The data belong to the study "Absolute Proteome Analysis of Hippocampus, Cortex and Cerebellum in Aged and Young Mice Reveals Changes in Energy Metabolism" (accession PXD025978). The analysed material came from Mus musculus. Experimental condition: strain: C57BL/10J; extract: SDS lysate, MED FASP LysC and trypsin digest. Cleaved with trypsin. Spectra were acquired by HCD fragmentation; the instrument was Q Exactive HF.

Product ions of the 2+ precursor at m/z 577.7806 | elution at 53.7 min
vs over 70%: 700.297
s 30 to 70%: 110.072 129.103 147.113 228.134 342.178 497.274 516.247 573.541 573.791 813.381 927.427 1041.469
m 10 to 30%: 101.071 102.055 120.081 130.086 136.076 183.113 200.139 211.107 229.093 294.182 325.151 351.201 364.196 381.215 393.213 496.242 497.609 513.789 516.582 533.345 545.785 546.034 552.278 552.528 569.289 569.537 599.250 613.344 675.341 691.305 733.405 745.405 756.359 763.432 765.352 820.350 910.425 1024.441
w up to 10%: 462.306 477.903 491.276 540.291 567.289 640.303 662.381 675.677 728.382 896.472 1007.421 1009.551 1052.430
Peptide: INNITCDSFK, 99%
Mods: none | Formula: C49H79N13O17S | Explained intensity: 41% | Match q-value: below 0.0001 | Taxon: Mus musculus | Observed mass: 1153.547 Da | Order taken from the database: none
Marked peaks:
700.297,y6+
927.427,y8+
228.134,b2+
147.113,y1+
1041.469,y9+
342.178,b3+
129.103,y1-H2O+
813.381,y7+
599.250,y5+
200.139,a2+
120.081,imm. F
130.086,y1-NH3+
381.215,y3+
211.107,b2-NH3+
294.182,y2+
1024.441,y9-NH3+
496.242,y4+
325.151,b3-NH3+